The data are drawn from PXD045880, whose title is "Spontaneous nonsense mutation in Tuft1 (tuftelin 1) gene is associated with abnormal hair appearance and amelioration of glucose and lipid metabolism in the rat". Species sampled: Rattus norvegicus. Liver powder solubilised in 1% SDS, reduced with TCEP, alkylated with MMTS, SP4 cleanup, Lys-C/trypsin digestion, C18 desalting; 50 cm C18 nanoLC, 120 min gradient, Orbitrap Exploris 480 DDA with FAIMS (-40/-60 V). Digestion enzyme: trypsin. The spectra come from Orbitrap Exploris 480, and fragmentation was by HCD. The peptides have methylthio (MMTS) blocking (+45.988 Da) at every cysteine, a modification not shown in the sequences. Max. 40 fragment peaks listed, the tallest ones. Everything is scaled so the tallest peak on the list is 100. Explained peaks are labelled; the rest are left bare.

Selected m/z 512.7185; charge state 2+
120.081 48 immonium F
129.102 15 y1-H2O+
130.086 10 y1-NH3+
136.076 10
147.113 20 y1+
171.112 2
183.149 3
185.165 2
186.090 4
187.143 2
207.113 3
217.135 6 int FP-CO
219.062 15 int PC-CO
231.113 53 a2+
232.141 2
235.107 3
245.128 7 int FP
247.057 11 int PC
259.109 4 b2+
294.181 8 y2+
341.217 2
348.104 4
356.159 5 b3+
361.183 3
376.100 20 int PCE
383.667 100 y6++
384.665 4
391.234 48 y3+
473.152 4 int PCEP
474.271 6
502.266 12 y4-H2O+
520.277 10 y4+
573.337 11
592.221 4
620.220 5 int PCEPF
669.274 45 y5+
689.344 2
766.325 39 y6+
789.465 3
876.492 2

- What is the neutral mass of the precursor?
  The m/z less the proton mass (1.00728), all multiplied by 2, is 1023.422 Da.

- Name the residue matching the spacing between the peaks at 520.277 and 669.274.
  The separation is 148.997, consistent with cysteine (C) with methylthio (MMTS) blocking at residue mass 148.997.

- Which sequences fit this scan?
  1. [Gln->pyro-Glu]-QFPCEPFK, probability 99%